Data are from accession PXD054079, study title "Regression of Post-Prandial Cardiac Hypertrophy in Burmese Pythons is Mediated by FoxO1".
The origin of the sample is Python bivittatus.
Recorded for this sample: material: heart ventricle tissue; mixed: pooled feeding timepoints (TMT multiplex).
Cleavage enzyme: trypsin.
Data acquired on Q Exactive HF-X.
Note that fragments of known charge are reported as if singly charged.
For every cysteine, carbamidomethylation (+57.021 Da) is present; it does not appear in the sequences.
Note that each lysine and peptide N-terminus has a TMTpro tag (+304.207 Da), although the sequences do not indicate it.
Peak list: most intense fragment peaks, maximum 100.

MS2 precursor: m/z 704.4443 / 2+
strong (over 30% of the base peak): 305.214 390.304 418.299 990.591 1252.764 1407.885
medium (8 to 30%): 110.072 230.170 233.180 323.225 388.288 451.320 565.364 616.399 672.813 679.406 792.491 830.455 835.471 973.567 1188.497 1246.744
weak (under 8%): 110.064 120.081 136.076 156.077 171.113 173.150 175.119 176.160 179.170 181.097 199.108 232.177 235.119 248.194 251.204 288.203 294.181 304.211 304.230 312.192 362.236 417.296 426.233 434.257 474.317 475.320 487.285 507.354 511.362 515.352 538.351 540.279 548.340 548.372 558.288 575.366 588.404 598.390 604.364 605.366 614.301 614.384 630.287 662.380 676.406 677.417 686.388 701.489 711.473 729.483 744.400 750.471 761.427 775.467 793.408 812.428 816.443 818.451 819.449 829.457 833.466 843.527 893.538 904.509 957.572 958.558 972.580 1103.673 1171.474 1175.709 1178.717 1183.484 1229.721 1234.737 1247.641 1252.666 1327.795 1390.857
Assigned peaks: y1 +K at 451.32, y2 +N at 565.36, y3 +N at 679.41, y4 +I at 792.49, y5 +T at 893.54, y6 +P at 990.59, b1 +L at 418.30, b2 +P at 515.35, b3 +T at 616.40, b4 +I at 729.48, b5 +N at 843.53, b6 +N at 957.57, y2-17 at 548.34, y3-17 at 662.38, y4-17 at 775.47, y6-18 at 972.58, y6-17 at 973.57, y6-17^2 at 487.29, b3-18 at 598.39, b4-18 at 711.47, a1 at 390.30, a3 at 588.40, a4 at 701.49, parent at 1407.89, int(PT-28) at 171.11, int(PT-18) at 181.10, int(PT) at 199.11, int(PTI-18) at 294.18, int(PTI) at 312.19, int(PTIN) at 426.23, int(PTINN) at 540.28, whole tag at 305.21
Candidates:
  LPTINNK (99%)
Elemental formula: C51[13C]14H112N12[15N]4O17 | Precursor error: -0.1 ppm | Bond coverage: 6 of 6 | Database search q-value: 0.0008 | Source protein: Calpain-5-like (LOC103051404, A0A9F2NHM3) | Location: 141-147 | Protein's organism: Python bivittatus | Neutral mass: 1406.874 Da | Residues the ladder does not order: none